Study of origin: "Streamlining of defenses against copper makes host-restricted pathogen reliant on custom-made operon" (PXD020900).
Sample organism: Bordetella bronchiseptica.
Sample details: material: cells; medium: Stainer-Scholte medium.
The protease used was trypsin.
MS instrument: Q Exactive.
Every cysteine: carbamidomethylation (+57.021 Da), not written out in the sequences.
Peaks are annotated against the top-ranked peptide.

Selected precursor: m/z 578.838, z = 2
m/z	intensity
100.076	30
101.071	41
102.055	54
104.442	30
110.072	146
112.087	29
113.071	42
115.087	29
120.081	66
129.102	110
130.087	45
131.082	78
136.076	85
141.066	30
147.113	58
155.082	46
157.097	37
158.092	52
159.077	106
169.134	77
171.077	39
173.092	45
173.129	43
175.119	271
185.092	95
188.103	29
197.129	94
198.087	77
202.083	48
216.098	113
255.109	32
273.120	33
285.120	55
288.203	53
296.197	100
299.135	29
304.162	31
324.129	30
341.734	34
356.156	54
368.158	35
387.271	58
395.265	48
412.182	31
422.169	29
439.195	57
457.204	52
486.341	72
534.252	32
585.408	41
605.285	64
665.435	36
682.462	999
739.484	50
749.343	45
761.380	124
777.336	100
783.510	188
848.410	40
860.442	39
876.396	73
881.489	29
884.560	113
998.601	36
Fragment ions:
* 682.46 = y6
* 175.12 = y1
* 783.51 = y7
* 884.56 = y8
* 216.10 = int(NT)
* 159.08 = b2
* 296.20 = int(PVV)
* 197.13 = int(PV)
* 131.08 = a2
* 198.09 = int(NT-H2O)
* 169.13 = int(PV-CO)
* 486.34 = y4
* 387.27 = y3
* 356.16 = b4-H2O
* 288.20 = y2
* 158.09 = y1-NH3
* 457.20 = b5-H2O
* 202.08 = int(SN)
* 395.27 = int(PVVV)
* 585.41 = y5
* 998.60 = y9
* 665.44 = y6-NH3
* 341.73 = y6²⁺
* 273.12 = b3
* 255.11 = b3-H2O
* 141.07 = b2-H2O
* 112.09 = imm(R-NH3)
* 188.10 = int(NT-CO)
Suggested sequence: ASNTTPVVVLR (confidence 99%)
Protein match: Phosphomannomutase/phosphoglucomutase (algC, A0ABR4RN27)
Location: 419-429
Species: Bordetella bronchiseptica
Order taken from the database: A1-S2